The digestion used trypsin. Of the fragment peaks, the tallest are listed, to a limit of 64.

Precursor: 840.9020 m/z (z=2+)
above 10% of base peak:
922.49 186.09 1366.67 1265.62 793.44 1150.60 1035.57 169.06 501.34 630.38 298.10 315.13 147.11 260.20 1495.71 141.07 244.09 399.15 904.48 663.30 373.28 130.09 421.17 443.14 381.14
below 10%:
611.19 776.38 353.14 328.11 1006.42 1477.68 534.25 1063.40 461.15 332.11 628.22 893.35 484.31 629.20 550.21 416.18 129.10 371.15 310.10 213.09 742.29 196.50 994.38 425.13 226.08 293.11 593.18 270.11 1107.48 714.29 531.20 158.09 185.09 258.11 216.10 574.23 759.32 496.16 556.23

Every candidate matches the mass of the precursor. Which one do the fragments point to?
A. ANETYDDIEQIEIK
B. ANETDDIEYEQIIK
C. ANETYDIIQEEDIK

Chosen: B (ANETDDIEYEQIIK). Totals of matched b and y ions: 9 for A, 17 for B and 8 for C.

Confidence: 0.99
Peaks accounted for: 922.49 -> y7, 186.09 -> b2, 1366.67 -> y11, 1265.62 -> y10, 793.44 -> y6, 1150.60 -> y9, 1035.57 -> y8, 169.06 -> b2-NH3, 501.34 -> y4, 630.38 -> y5, 298.10 -> b3-NH3, 315.13 -> b3, 147.11 -> y1, 260.20 -> y2, 1495.71 -> y12, 244.09 -> internal-NE, 399.15 -> b4-NH3, 904.48 -> y7-H2O, 373.28 -> y3, 130.09 -> y1-NH3, 421.17 -> internal-YEQ, 534.25 -> internal-YEQI, 461.15 -> internal-ETDD, 332.11 -> internal-TDD, 628.22 -> b6-H2O, 484.31 -> y4-NH3, 629.20 -> b6-NH3, 550.21 -> internal-EYEQ, 416.18 -> b4, 129.10 -> y1-H2O, 742.29 -> b7-NH3, 226.08 -> internal-NE-H2O, 293.11 -> internal-EY, 531.20 -> b5, 158.09 -> a2, 258.11 -> internal-EQ, 216.10 -> internal-NE-CO, 759.32 -> b7